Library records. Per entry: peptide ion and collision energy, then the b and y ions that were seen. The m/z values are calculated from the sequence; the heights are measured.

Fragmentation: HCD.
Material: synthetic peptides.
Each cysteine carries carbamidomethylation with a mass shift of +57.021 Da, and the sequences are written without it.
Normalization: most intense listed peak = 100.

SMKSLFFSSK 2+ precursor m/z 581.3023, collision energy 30
147.113:17 = y1
219.080:11 = b2
234.145:19 = y2
321.177:21 = y3
347.175:5 = b3
434.207:9 = b4
468.245:19 = y4
472.266:57 = y8^2
537.786:9 = y9^2
547.291:4 = b5
615.314:23 = y5
694.359:3 = b6
728.398:24 = y6
815.430:100 = y7
841.428:5 = b7
928.460:1 = b8
943.525:49 = y8
1015.492:3 = b9

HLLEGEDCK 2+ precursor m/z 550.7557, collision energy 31
147.113:13 = y1
251.150:100 = b2
307.143:81 = y2
364.234:10 = b3
422.170:15 = y3
493.277:11 = b4
608.234:25 = y5
679.341:9 = b6
737.277:26 = y6
794.368:32 = b7
850.361:96 = y7
954.399:3 = b8
963.445:41 = y8

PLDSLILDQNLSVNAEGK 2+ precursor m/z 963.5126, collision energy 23
204.134:40 = y2
326.171:40 = b3
518.257:60 = y5
526.287:60 = b5
639.371:100 = b6
704.357:60 = y7
752.455:60 = b7
867.482:40 = b8
931.484:20 = y9
1059.543:40 = y10
1174.570:80 = y11
1222.668:20 = b11
1287.654:100 = y12
1400.738:40 = y13

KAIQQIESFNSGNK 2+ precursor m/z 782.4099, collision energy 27
313.223:67 = b3
405.209:33 = y4
519.252:33 = y5
682.425:67 = b6
753.353:67 = y7
811.467:33 = b7
882.395:100 = y8
995.479:100 = y9
1123.538:67 = y10
1251.596:67 = y11
1435.718:67 = y13

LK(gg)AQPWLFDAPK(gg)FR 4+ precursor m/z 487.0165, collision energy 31
175.119:10 = y1
278.166:4 = b4^2
322.187:22 = y2
331.193:72 = y4^2
356.229:15 = b2
366.711:26 = y5^2
419.732:12 = b6^2
427.266:9 = b3
464.247:3 = y10^3
476.274:6 = b7^2
497.759:15 = y7^2
554.301:6 = y8^2
555.325:51 = b4
564.325:20 = y3
652.378:17 = b5
661.378:100 = y4
695.867:8 = y10^2
732.415:44 = y5
838.457:17 = b6
847.442:68 = y6
951.541:4 = b7
994.510:29 = y7
1107.595:18 = y8

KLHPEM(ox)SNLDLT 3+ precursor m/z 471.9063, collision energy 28
120.066:92 = y1
233.150:17 = y2
242.186:8 = b2
303.174:3 = b5^2
376.692:4 = b6^2
379.245:60 = b3
420.208:3 = b7^2
476.298:2 = b4
477.229:51 = b8^2
533.771:27 = b9^2
591.285:100 = b10^2
605.341:3 = b5
647.827:9 = b11^2
752.376:3 = b6
839.408:2 = b7
953.451:7 = b8
1181.562:11 = b10

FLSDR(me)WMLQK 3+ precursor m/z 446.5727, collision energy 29
147.113:13 = y1
261.160:6 = b2
275.171:5 = y2
388.255:3 = y3
438.250:5 = y6^2
495.763:3 = y7^2
519.296:1 = y4
539.279:100 = y8^2
595.821:42 = y9^2
705.375:2 = y5
950.455:1 = b7

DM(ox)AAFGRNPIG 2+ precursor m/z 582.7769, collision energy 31
189.123:5 = y2
263.070:100 = b2
286.176:18 = y3
334.107:90 = b3
380.709:2 = y7^2
400.219:3 = y4
405.144:37 = b4
440.193:61 = b8^2
488.719:25 = b9^2
545.261:3 = b10^2
552.212:6 = b5
556.320:6 = y5
613.342:60 = y6
760.410:95 = y7
765.335:5 = b7
831.447:64 = y8
879.378:77 = b8
902.484:83 = y9

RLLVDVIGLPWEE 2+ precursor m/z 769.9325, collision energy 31
148.060:6 = y1
277.103:8 = y2
383.277:2 = b3
405.266:2 = b7^2
433.777:3 = b8^2
463.182:8 = y3
482.345:2 = b4
490.319:3 = b9^2
560.235:72 = y4
597.372:11 = b5
673.319:2 = y5
696.440:7 = b6
809.524:15 = b7
866.546:20 = b8
979.630:100 = b9
1262.762:10 = b11

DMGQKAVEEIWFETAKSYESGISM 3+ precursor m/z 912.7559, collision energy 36
150.058:51 = y1
237.090:100 = y2
247.075:9 = b2
304.096:2 = b3
350.174:2 = y3
432.155:7 = b4
494.228:3 = y5
494.724:5 = b9^2
551.266:4 = b10^2
560.250:4 = b5
631.287:11 = b6
644.306:6 = b11^2
717.840:2 = b12^2
730.355:12 = b7
859.398:7 = b8
975.967:3 = b17^2
988.440:13 = b9
1001.461:3 = y9
1057.499:1 = b18^2
1072.498:2 = y10
1101.525:17 = b10
1122.020:1 = b19^2
1173.546:2 = y11
1194.047:3 = b21^2
1287.604:5 = b11

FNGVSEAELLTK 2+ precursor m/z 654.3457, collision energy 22
147.113:4 = y1
248.160:11 = y2
262.119:37 = b2
319.140:25 = b3
361.245:7 = y3
418.208:25 = b4
474.329:6 = y4
505.241:2 = b5
523.790:1 = y10^2
580.812:5 = y11^2
603.371:6 = y5
634.283:2 = b6
674.408:14 = y6
803.451:14 = y7
834.363:1 = b8
890.483:100 = y8
947.447:1 = b9
989.551:8 = y9
1046.573:43 = y10
1060.531:2 = b10
1160.616:4 = y11

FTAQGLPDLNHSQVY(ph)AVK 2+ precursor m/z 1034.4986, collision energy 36
147.113:68 = y1
246.181:26 = y2
249.123:59 = b2
317.218:23 = y3
320.160:7 = b3
448.219:8 = b4
505.241:29 = b5
560.248:65 = y4
659.316:27 = y5
725.840:52 = y12^2
874.407:100 = y7
1011.466:50 = y8
1125.509:33 = y9
1238.593:30 = y10
1353.620:10 = y11
1450.673:99 = y12